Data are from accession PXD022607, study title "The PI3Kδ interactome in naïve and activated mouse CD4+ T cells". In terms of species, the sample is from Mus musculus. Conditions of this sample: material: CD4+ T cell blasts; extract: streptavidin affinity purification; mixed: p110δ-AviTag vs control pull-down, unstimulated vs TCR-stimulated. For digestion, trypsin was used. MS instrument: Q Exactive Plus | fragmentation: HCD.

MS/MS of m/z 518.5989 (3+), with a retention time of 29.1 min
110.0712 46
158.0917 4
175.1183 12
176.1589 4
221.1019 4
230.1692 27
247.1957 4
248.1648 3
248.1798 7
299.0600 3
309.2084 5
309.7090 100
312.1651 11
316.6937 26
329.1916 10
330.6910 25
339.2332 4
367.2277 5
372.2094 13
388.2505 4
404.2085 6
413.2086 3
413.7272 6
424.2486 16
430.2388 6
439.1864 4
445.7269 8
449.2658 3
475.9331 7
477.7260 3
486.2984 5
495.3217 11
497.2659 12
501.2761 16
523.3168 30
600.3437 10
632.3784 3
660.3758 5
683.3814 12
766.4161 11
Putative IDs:
1. (+229.16)-HGVHM(+15.99)M(+15.99)VATPGR 99%
Modifications: a TMT 6/10/11-plex tag on the N-terminus, oxidation on M5 and oxidation on M6
Elemental formula: C62[13C]4H109N20[15N]O18S2
Mass error: -3.6 ppm
Intensity explained: 56%
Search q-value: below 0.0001
Taxon: Mus musculus
Measured neutral mass: 1552.775 Da
Identified fragments:
110.0712 → imm(H)
158.0917 → y1-NH3
175.1183 → y1
230.1692 → tag ion
312.1651 → y3-NH3
329.1916 → y3
330.6910 → b4++
339.2332 → a1
367.2277 → b1
404.2085 → b5++
413.2086 → y4-NH3
424.2486 → b2
430.2388 → y4
477.7260 → b6++
495.3217 → a3
497.2659 → p-CH4SO+++
501.2761 → y5
523.3168 → b3
600.3437 → y6
632.3784 → a4
660.3758 → b4
683.3814 → y7-CH4SO